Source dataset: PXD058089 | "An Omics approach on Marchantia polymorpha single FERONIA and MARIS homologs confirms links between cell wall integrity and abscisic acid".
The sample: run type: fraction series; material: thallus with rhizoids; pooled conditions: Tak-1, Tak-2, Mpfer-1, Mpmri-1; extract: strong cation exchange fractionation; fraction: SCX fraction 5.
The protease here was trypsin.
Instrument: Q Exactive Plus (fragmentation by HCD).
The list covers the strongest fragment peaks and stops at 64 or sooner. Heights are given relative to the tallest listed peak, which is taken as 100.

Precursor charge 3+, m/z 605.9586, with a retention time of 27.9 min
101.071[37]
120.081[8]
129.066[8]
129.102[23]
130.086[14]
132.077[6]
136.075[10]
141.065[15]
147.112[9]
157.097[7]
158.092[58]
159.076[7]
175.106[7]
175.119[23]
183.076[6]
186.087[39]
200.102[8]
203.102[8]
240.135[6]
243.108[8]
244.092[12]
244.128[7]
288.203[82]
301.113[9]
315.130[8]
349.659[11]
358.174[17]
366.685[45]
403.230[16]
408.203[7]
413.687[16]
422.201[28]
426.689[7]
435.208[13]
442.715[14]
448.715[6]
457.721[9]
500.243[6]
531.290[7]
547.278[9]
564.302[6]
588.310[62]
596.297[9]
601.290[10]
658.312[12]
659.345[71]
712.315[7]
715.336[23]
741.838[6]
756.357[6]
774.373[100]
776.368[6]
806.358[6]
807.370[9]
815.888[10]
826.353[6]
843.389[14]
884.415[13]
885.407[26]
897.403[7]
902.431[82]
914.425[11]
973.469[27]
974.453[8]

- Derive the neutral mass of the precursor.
  Evaluating 3 × (m/z − 1.00728) gives 1814.854 Da.

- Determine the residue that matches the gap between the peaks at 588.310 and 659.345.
  The residue matching the gap of 71.035 is alanine (A), residue mass 71.037.

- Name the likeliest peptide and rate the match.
  - NADKATNQAQDAGQDLR (0.99)

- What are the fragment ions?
  774.373: y7+ | 288.203: y2+ | 902.431: y8+ | 659.345: y6+ | 588.310: y5+ | 158.092: a2+ | 186.087: b2+ | 101.071: imm Q | 422.201: b8++ | 973.469: y9+ | 885.407: y8-NH3+ | 175.119: y1+ | 715.336: b7+ | 358.174: b7++ | 403.230: y3+ | 413.687: b8-NH3++ | 442.715: y8-H2O++ | 843.389: b8+ | 884.415: y8-H2O+ | 244.092: int(QD) | 349.659: b7-NH3++ | 914.425: b9+ | 815.888: y15++ | 601.290: b6+ | 457.721: b9++ | 301.113: b3+ | 807.370: y15-NH3++ | 200.102: int(QA) | 129.066: int(AG) | 315.130: int(AQD) | 243.108: int(NQ) | 531.290: y4+ | 244.128: int(DK) | 897.403: b9-NH3+ | 448.715: b9-H2O++ | 500.243: b5+ | 756.357: y7-H2O+

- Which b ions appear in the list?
  b2, b3, b5, b6, b7, b8 and b9.

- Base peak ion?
  Ion: y7+. m/z: 774.373. Corresponds to the last 7 residues (DAGQDLR), charge 1+.

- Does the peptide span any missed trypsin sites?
  The sequence shows 1: after K4.